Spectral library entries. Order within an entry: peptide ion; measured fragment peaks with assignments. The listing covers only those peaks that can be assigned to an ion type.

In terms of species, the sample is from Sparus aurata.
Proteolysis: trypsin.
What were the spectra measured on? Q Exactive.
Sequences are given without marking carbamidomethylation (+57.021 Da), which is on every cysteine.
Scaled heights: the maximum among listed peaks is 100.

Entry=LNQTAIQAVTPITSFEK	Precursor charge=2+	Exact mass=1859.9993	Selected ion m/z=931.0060
129.102=47 y1-H2O
130.086=16 y1-NH3
147.112=43 y1
173.127=14 internal-VT-CO
201.122=23 internal-VT
212.102=10 internal-QT-H2O
228.133=28 b2
230.112=13 internal-QT
243.107=26 internal-NQ
356.191=23 b3
415.191=12 internal-NQTA
457.239=14 b4
510.258=21 y4
511.245=18 b5-NH3
528.276=28 b5
611.299=32 y5
641.358=11 b6
821.435=100 y7
922.483=67 y8
1021.550=39 y9
1092.589=64 y10
1202.633=14 y11-H2O
1203.622=30 y11-NH3
1220.647=49 y11
1333.731=45 y12
1404.763=27 y13
1505.824=18 y14
Probability correct: 0.99